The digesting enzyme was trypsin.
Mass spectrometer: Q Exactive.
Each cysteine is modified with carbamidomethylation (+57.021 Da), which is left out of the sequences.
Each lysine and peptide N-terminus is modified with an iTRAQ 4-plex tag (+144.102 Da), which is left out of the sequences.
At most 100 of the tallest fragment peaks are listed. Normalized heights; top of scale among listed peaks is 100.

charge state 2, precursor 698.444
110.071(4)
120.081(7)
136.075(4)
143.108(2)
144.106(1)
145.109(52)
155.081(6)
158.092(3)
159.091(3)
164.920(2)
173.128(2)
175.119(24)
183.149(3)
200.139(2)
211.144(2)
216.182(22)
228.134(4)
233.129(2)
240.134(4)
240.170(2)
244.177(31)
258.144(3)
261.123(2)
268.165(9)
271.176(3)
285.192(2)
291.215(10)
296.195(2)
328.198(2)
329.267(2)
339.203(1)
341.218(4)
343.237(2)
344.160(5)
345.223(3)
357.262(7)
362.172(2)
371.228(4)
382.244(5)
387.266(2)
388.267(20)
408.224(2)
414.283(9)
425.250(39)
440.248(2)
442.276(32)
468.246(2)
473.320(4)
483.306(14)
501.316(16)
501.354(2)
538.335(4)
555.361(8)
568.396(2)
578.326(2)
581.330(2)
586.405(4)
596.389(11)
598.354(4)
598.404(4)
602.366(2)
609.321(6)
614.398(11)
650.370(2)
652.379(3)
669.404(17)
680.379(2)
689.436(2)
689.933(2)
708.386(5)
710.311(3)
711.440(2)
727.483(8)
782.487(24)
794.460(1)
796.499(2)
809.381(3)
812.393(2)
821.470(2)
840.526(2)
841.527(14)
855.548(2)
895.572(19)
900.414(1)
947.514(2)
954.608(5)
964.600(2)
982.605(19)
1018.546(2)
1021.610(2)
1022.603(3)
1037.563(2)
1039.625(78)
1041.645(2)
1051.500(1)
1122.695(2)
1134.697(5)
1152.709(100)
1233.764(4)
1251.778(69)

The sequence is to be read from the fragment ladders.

Neutral mass 1394.873 Da (precursor m/z 698.444, 2+).

Reading from the C-terminal end, the y series starts at water plus a proton (19.018):
y1 175.119: +156.101 = R
y3 345.223: +170.104 = maybe A + V, or G + L/I; order not shown
y4 442.276: +97.053 = P
y5 555.361: +113.085 = L/I
y6 669.404: +114.043 = N
y7 782.487: +113.083 = L/I
y8 895.572: +113.085 = L/I
y9 982.605: +87.033 = S
y10 1039.625: +57.020 = G
y11 1152.709: +113.084 = L/I
MH+ exceeds the last y ion by 243.17, corresponding to V with the terminal +144.10

b ions in order from the N-terminus, measured from a proton (1.007):
b1 244.177: +243.170 = V with the terminal +144.10
b2 357.262: +113.085 = L/I
b3 414.283: +57.021 = G
b4 501.316: +87.033 = S
b5 614.398: +113.082 = L/I
b6 727.483: +113.085 = L/I
b7 841.527: +114.044 = N
b8 954.608: +113.081 = L/I

Together the steps give VLGSLLNLP<gap 170.104>R, with each open stretch written as its mass. Each L may be isoleucine.

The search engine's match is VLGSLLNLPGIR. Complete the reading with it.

- GI: calculated 170.106, observed 170.104
Whole peptide: calculated 1394.873 Da, measured 1394.873.

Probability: 0.99
Annotation:
intact tag 145.109
int(PG) 155.081
y1-NH3 158.092
y1 175.119
int(LP-CO) 183.149
int(LN-CO) 200.139
int(LP) 211.144
a1 216.182
int(LN) 228.134
int(LGS-H2O) 240.134
b1 244.177
int(LGS) 258.144
int(LPG) 268.165
y2-NH3 271.176
y3-NH3 328.198
a2 329.267
int(LLN) 341.218
y3 345.223
b2 357.262
int(LGSL) 371.228
b3 414.283
y4-NH3 425.250
y4 442.276
a4 473.320
b4-H2O 483.306
b4 501.316
y5-NH3 538.335
y5 555.361
a5 586.405
b5-H2O 596.389
b5 614.398
y6-NH3 652.379
y6 669.404
precursor-H2O++ 689.436
precursor-NH3++ 689.933
b6 727.483
y7 782.487
b7 841.527
y8 895.572
b8 954.608
y9-H2O 964.600
y9 982.605
y10-H2O 1021.610
y10-NH3 1022.603
y10 1039.625
y11-H2O 1134.697
y11 1152.709